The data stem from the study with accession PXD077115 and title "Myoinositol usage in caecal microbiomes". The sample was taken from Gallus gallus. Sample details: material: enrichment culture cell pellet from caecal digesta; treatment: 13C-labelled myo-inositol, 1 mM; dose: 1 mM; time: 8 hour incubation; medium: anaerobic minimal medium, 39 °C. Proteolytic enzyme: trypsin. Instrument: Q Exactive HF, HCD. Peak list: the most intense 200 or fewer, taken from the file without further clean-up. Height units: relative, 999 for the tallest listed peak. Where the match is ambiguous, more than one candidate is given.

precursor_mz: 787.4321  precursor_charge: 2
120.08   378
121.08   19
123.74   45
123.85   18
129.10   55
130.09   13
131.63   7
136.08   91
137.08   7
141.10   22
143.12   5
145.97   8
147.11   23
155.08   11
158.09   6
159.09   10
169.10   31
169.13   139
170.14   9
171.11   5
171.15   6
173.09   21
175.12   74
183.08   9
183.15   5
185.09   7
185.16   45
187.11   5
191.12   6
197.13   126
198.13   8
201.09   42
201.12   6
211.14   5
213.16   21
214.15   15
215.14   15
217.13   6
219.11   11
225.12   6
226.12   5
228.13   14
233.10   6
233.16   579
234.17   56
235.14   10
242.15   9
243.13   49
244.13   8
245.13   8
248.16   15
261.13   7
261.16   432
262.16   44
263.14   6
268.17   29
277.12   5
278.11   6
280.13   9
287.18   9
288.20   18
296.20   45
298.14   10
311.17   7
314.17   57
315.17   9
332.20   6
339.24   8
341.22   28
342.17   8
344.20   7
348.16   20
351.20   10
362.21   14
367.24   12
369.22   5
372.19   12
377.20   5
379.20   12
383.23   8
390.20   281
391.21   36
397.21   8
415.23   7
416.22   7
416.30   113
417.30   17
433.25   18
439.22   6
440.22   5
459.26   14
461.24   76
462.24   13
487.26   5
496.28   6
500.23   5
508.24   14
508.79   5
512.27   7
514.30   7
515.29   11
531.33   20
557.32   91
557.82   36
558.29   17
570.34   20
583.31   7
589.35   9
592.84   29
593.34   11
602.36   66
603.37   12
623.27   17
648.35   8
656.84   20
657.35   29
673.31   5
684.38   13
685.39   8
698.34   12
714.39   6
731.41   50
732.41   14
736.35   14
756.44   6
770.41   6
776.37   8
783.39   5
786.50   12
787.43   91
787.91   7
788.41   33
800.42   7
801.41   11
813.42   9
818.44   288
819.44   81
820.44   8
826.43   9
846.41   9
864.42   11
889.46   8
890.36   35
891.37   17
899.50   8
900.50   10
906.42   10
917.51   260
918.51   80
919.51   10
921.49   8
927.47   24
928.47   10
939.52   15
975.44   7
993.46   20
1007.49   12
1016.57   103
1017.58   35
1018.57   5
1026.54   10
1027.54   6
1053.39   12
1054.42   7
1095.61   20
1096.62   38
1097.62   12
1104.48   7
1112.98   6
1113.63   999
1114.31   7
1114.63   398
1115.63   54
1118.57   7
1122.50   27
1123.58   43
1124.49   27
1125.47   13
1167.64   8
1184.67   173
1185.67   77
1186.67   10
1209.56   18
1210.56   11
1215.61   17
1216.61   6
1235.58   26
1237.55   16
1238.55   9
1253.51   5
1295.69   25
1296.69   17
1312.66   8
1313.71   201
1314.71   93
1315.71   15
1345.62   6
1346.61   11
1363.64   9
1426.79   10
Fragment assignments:
y1	175.12
y2	288.20
y3	416.30
y4	531.33
y5	602.36
y6	731.41
y7	818.44
y8	917.51
y8(2+)	459.26
y9	1016.57
y9(2+)	508.79
y10	1113.63
y10(2+)	557.32
y11	1184.67
y11(2+)	592.84
y12	1313.71
y13	1426.79
b2	261.16
b3	390.20
b4	461.24
b5	558.29
y1-NH3	158.09
y4-NH3	514.30
y7-H2O	800.42
y7-NH3	801.41
y8-H2O	899.50
y10-H2O	1095.61
y11-NH3	1167.64
y12-H2O	1295.69
y12-H2O(2+)	648.35
b3-H2O	372.19
a2	233.16
a3	362.21
a4	433.25
p(2+)	787.43
internal AP-CO	141.10
internal AP	169.10
internal PV-CO	169.13
internal EA-CO	173.09
internal EA-H2O	183.08
internal VS	187.11
internal PV	197.13
internal EA	201.09
internal LE-CO	215.14
internal LE-H2O	225.12
internal LE	243.13
internal APV	268.17
internal EAP-H2O	280.13
internal PVV	296.20
internal EAP	298.14
internal LEA	314.17
internal APVV	367.24
internal PVVS	383.23
internal PVVSE	512.27
internal PVVSEA	583.31
immonium F	120.08
immonium F M+1	121.08
internal PV-CO M+1	170.14
internal PV M+1	198.13
a2 M+1	234.17
b2 M+1	262.16
internal LEA M+1	315.17
b3 M+1	391.21
y3 M+1	417.30
b4 M+1	462.24
y10(2+) M+1	557.82
y11(2+) M+1	593.34
y5 M+1	603.37
y6 M+1	732.41
y7 M+1	819.44
y7 M+2	820.44
y8 M+1	918.51
y8 M+2	919.51
y9 M+1	1017.58
y10 M+1	1114.63
y10 M+2	1115.63
y11 M+1	1185.67
y11 M+2	1186.67
y12-H2O M+1	1296.69
y12 M+1	1314.71
y12 M+2	1315.71
Match: FLEAPVVSEADKLR (99%)
Elemental formula: C71H116N18O22 | Theoretical neutral mass: 1572.8512 Da | Precursor mass error: -1.0 ppm | Matched intensity: 80% | Backbone bonds with an ion: 13 of 13 | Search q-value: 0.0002 | Order taken from the database: none
Probable second peptide in the scan: IVQLEEQLDMETK [z=2] - y1 147.11, b2 213.16, y2 248.16, b3 341.22, y3 377.20, y4 508.24, y5 623.27, y6 736.35, y7 864.42, y8 993.46, y9 1122.50, y10 1235.58, y11 1363.64